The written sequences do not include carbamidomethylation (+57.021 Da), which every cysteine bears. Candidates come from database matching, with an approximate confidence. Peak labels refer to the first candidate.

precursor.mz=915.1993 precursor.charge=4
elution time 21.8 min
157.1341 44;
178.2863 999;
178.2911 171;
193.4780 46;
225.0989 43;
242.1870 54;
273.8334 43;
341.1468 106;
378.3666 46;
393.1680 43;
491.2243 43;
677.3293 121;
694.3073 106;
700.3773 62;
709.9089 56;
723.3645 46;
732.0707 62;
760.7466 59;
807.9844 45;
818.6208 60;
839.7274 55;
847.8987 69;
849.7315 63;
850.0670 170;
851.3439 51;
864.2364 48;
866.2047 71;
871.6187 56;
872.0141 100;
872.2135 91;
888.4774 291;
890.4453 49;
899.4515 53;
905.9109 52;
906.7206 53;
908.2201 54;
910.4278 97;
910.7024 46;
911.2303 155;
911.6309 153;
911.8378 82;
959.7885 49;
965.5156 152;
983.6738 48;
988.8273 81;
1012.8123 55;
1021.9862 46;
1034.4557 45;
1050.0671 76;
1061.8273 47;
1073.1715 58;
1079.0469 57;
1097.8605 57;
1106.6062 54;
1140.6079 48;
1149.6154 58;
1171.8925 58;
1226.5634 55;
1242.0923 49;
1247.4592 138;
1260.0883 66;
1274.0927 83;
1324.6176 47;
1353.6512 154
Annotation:
694.31  y6
1247.46  y11
709.91  b13++
888.48  b16++
965.52  b18++
1149.62  b22++
988.83  b28+++
1097.86  b31+++
1324.62  y25-NH3++
1140.61  b22-H2O++
910.70  precursor-H2O++++
Top hit: IIAVGHQHHLNVVGWNPGPALSISM[Oxidation]GDM[Oxidation]PDDGYK
Reliability: weak
Neutral mass: 3656.768 Da

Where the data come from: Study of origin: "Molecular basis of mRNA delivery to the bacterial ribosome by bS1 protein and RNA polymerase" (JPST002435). Sample organism: Escherichia coli. Sample details: fraction: peptide SEC fraction 5. Enzymatic digestion was performed using trypsin. Acquisition: HCD on Orbitrap Fusion Lumos.